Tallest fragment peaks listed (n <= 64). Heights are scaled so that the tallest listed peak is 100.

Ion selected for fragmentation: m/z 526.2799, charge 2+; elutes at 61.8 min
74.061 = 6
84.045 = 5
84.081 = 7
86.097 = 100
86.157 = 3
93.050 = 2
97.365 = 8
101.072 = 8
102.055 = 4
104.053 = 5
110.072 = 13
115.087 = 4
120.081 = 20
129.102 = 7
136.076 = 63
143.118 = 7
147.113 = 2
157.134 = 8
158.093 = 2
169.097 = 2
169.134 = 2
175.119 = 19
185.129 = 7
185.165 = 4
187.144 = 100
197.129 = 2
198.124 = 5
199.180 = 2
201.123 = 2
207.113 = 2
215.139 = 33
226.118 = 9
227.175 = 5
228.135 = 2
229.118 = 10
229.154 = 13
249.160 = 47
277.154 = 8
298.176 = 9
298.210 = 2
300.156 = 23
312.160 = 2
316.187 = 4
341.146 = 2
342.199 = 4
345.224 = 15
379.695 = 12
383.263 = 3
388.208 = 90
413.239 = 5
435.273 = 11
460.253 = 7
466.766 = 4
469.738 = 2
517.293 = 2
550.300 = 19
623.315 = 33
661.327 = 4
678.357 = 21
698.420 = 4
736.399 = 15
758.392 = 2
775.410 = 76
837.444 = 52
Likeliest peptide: LYPQDFLR (confidence 99%)
Modified residues: none | Elemental formula: C50H74N12O13 | Intensity explained: 54% | Bonds covered: 6 of 7 | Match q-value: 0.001 | Neutral mass: 1050.545 Da | Order not fixed by the main ion series: F6-L7
Matched peaks:
- Imm-Q-NH3, 84.045
- Imm-L/I, 86.097
- Imm-Q, 101.072
- Imm-F, 120.081
- Imm-Y, 136.076
- y1-NH3, 158.093
- y1, 175.119
- PQ-CO internal, 198.124
- PQ internal, 226.118
- a2, 249.160
- b2, 277.154
- PQD internal, 341.146
- y6-NH3(2+), 379.695
- y6(2+), 388.208
- y3, 435.273
- y7(2+), 469.738
- y4, 550.300
- y5-NH3, 661.327
- y5, 678.357
- y6-NH3, 758.392
- y6, 775.410
Further peaks fit a co-eluting peptide: TLTLYDLGR, charge 2, m/z 526.29; its peaks: b2 215.139, b3 316.187, y3 345.224, y4 460.253, y5 623.315, y6 736.399, y7 837.444

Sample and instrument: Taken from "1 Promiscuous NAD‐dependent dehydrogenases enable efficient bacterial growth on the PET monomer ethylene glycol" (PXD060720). Species of origin: Paracoccus denitrificans SD1. Sample details: material: cells. Protease: trypsin. Fragmentation: HCD; instrument: Orbitrap Exploris 480.